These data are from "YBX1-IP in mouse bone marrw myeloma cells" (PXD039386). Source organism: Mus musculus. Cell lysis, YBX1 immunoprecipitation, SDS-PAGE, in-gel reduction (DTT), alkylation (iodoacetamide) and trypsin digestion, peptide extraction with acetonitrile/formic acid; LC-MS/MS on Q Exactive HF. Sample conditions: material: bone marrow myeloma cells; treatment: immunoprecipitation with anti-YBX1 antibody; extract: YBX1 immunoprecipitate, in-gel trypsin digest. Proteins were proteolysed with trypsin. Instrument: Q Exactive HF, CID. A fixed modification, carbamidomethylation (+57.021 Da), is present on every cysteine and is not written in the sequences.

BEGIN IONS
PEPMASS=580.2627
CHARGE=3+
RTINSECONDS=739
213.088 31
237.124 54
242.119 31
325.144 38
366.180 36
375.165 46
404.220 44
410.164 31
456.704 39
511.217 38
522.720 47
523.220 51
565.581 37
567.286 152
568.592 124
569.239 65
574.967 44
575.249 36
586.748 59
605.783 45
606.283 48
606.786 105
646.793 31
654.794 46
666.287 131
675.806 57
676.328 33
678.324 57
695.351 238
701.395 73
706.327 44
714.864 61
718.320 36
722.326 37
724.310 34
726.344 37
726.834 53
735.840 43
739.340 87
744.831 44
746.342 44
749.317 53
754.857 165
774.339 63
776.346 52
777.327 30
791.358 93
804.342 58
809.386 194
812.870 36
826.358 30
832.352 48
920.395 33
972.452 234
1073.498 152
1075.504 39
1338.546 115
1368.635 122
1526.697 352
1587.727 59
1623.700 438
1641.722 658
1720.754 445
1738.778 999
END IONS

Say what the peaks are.
213.09 = b2 | 375.17 = b8-H2O²⁺ | 404.22 = y3 | 456.70 = b9-H2O²⁺ | 511.22 = b6-H2O | 522.72 = b10²⁺ | 523.22 = b10²⁺+i | 567.29 = y4 | 586.75 = b11²⁺ | 605.78 = y9²⁺ | 606.28 = y9²⁺+i | 666.29 = b7 | 675.81 = y11-H2O²⁺ | 678.32 = y5-NH3 | 695.35 = y5 | 726.34 = y12-H2O²⁺ | 726.83 = y12-NH3²⁺ | 749.32 = b8-H2O | 754.86 = y13-H2O²⁺ | 809.39 = y6 | 972.45 = y7 | 1073.50 = y8 | 1368.64 = y11 | 1526.70 = y13 | 1623.70 = y14-H2O | 1641.72 = y14 | 1738.78 = prec

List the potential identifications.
{"PDGTTGHTYNQYTQR": "near certain, 99%"}